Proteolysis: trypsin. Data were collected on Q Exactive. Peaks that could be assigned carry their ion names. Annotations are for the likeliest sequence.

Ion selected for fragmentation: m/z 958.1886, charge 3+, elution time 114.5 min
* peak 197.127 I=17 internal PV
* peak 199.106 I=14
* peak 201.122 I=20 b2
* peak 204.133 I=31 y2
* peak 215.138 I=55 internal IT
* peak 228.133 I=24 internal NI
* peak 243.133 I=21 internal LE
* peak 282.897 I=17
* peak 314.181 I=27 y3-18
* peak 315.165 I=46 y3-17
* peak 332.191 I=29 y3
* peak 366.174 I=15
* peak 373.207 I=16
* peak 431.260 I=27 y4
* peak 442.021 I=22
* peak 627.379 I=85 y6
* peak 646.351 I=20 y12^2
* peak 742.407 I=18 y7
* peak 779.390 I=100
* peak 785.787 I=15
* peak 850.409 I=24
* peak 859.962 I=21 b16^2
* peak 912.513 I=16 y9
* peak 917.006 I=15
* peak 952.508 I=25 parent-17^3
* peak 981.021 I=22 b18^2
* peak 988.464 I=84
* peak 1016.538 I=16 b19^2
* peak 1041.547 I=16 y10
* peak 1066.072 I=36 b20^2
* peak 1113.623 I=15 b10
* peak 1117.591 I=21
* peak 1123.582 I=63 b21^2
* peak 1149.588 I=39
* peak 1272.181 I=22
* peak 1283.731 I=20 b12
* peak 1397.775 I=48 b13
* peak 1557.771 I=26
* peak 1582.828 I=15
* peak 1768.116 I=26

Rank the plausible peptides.
VTDRNITLSLVANPSHLEAVDPVVQGK
How sure: 0.99
Other candidates: none close

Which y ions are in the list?
y2, y3, y4, y6, y7, y9, y10 and y12.

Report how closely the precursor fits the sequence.
The theoretical value, m/z 958.1891, yields a relative error of -0.5 ppm.

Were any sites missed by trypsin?
missed=1; after R4.